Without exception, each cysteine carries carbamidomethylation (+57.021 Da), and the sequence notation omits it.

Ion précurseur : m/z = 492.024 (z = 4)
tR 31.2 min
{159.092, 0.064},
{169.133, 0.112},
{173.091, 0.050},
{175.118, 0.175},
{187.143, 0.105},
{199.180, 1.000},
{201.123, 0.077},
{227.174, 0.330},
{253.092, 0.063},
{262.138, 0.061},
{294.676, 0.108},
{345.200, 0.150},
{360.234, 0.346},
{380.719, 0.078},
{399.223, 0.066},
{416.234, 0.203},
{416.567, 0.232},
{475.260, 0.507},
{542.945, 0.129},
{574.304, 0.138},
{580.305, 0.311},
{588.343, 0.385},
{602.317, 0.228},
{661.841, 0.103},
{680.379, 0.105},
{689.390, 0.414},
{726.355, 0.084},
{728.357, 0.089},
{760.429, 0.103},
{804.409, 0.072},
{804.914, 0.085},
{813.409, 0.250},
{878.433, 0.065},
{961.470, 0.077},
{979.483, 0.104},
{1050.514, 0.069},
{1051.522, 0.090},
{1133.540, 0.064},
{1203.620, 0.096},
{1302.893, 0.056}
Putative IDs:
1. LILGLDHPTSGTATIDGKR 0.99
Monoisotopic mass: 1964.0691 Da; Explained intensity: 74%; Bonds covered: 10 of 18; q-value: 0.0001; Source protein: ABC transporter ATP-binding protein (MSMEI_0779, I7G415); Protein positions: 46-64; Observed mass: 1964.067 Da; Order taken from the database: G4-L5, D6-H7, P8-T12, G17-K18
Peak labels: 175.118 is y1 | 360.234 is y3 | 475.260 is y4 | 159.092 is y4³⁺ | 588.343 is y5 | 294.676 is y5²⁺ | 689.390 is y6 | 345.200 is y6²⁺ | 760.429 is y7 | 380.719 is y7²⁺ | 1203.620 is y12 | 602.317 is y12²⁺ | 728.357 is y14²⁺ | 813.409 is y16²⁺ | 580.305 is y17³⁺ | 227.174 is b2 | 661.841 is y13-H2O²⁺ | 804.409 is y16-H2O²⁺ | 199.180 is a2 | 173.091 is int. TA | 253.092 is int. DH | 399.223 is int. LGLD | 804.914 is y16-H2O²⁺ 13C

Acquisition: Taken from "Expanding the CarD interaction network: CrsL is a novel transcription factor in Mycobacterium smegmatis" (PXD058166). Species sampled: Mycolicibacterium smegmatis. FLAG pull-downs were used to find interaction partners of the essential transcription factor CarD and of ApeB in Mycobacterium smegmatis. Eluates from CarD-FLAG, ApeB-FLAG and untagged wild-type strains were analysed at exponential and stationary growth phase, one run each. Recorded for this sample: material: cells; genotype: ApeB-FLAG; treatment: anhydrotetracycline induction; dose: 10 ng/mL anhydrotetracycline; time: stationary phase (24 h); medium: Middlebrook 7H9 with 0.2% glycerol and 0.05% Tween 80; extract: anti-FLAG immunoprecipitation eluate. The digesting enzyme was trypsin. Fragment spectra were generated by HCD and measured on Orbitrap Fusion Lumos.